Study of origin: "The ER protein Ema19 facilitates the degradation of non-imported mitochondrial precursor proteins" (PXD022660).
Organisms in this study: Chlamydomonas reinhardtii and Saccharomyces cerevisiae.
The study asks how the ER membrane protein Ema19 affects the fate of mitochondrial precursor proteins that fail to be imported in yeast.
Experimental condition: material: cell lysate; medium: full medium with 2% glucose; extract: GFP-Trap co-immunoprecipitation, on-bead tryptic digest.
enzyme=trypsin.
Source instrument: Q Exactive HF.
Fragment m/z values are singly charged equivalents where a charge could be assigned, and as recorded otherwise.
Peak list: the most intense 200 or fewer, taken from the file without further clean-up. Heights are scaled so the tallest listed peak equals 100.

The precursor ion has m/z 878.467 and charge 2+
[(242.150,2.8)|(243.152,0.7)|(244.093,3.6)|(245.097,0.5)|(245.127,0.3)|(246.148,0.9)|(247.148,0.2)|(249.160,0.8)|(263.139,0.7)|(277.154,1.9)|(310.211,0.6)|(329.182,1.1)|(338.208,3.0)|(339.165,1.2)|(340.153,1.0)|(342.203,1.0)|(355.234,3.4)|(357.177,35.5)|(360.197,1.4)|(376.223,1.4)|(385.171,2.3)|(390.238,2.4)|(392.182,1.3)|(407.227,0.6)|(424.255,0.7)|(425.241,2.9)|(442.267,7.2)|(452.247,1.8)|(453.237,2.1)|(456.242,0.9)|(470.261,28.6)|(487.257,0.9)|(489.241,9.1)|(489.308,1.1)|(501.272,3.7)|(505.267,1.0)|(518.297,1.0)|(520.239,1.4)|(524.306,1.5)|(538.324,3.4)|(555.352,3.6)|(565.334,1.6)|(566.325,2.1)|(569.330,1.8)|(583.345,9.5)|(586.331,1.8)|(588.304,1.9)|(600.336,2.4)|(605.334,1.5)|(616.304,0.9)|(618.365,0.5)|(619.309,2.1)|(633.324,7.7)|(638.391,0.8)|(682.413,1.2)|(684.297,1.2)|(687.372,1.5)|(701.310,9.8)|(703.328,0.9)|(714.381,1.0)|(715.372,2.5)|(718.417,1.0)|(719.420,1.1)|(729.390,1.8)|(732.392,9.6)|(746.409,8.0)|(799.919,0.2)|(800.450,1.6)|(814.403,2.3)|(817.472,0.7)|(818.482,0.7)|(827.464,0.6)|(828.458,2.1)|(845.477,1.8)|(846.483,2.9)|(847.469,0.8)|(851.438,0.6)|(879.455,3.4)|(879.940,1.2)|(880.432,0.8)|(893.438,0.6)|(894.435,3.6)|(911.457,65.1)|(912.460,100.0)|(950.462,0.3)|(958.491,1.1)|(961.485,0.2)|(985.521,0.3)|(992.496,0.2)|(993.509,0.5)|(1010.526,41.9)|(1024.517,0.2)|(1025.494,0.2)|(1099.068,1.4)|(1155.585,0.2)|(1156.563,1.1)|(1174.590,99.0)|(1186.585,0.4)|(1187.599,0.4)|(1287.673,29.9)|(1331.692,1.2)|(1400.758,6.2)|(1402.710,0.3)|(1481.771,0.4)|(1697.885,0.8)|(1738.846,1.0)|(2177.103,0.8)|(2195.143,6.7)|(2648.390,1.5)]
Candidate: LDQLIYVPLPDENAR (prob. 99%)
Modified residues: none
Chemical formula: C79H126N20O25
Calculated monoisotopic mass: 1754.9203 Da
Intensity explained: 42%
Protein match: Cell division control protein 48 (CDC48, P25694)
Position in protein: 649-663
Peak labels:
internal QL: 242.150
internal QL+i: 243.152
internal DQ: 244.093
internal DQ+i: 245.097
internal IY-CO: 249.160
internal YV: 263.139
internal IY: 277.154
internal VPL: 310.211
a3: 329.182
b3-H2O: 339.165
b3-NH3: 340.153
internal QLI: 355.234
b3: 357.177
y3: 360.197
internal IYV: 376.223
internal LIY: 390.238
a4: 442.267
b4-H2O: 452.247
b4-NH3: 453.237
b4: 470.261
y4: 489.241
internal LIYV: 489.308
internal QLIY: 518.297
a5: 555.352
b5-H2O: 565.334
b5: 583.345
y6-NH3: 684.297
a6: 718.417
b6: 746.409
y7: 814.403
b7-H2O: 827.464
b7: 845.477
y8-NH3: 894.435
y8: 911.457
y9: 1010.526
y10-H2O: 1155.585
y10-NH3: 1156.563